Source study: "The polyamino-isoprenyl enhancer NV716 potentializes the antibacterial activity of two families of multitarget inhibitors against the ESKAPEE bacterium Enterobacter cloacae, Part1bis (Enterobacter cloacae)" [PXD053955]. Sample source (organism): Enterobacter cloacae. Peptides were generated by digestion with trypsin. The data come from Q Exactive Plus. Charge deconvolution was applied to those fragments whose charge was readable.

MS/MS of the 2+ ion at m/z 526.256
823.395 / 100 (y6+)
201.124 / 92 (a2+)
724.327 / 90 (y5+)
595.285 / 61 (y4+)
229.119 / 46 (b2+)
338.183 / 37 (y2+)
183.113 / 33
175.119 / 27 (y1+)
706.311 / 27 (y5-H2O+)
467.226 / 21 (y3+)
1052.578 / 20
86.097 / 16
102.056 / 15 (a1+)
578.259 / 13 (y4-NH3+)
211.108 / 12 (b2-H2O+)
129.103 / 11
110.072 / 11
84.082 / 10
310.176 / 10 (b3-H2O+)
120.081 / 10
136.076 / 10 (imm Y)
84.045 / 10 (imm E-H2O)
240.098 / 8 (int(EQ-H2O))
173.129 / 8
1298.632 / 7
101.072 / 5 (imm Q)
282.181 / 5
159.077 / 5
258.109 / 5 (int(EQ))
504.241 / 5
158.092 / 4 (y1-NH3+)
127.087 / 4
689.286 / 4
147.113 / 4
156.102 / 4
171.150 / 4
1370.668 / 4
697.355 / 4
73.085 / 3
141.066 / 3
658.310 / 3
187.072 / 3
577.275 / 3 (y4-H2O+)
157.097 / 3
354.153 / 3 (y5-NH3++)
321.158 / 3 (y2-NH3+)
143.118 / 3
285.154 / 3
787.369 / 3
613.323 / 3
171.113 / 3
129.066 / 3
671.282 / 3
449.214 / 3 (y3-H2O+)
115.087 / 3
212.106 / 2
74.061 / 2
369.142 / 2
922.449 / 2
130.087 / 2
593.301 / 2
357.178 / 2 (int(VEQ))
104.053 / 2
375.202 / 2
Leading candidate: EVVEQEYR (0.99)
PTMs: none
Formula: C45H70N12O17
Calculated mass: 1050.4982 Da
Intensity explained: 73%
Backbone bonds with an ion: 6 of 7
Measured neutral mass: 1050.497 Da